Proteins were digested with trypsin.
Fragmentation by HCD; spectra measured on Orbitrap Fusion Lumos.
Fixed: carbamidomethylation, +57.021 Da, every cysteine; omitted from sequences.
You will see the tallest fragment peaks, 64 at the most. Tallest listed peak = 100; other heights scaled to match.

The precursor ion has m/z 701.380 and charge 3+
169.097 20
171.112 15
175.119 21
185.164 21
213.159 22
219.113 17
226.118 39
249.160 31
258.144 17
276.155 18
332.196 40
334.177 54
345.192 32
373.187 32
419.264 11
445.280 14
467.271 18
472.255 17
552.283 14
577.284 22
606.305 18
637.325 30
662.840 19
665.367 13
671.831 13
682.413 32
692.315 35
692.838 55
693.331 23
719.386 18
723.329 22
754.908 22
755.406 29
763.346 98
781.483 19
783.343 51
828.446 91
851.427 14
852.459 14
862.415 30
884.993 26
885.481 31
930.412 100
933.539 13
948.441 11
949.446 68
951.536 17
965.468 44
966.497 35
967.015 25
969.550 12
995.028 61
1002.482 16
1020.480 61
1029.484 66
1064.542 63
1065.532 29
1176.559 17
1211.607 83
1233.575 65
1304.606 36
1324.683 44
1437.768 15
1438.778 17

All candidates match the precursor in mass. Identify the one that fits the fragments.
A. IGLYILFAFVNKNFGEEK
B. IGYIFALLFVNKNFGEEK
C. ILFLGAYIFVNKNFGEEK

It's B: IGYIFALLFVNKNFGEEK. b and y ions matched: 10 for A, 18 for B and 10 for C.

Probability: 0.99
Marked peaks: 276.155 y2, 723.329 y6, 851.427 y7, 965.468 y8, 1064.542 y9, 1211.607 y10, 606.305 y10++, 1324.683 y11, 662.840 y11++, 1437.768 y12, 719.386 y12++, 754.908 y13++, 828.446 y14++, 884.993 y15++, 995.028 y17++, 171.112 b2, 334.177 b3, 665.367 b6, 258.144 y2-H2O, 948.441 y8-NH3, 332.196 int. IFA, 445.280 int. IFAL, 755.406 y13++ iso1, 1438.778 y12 iso1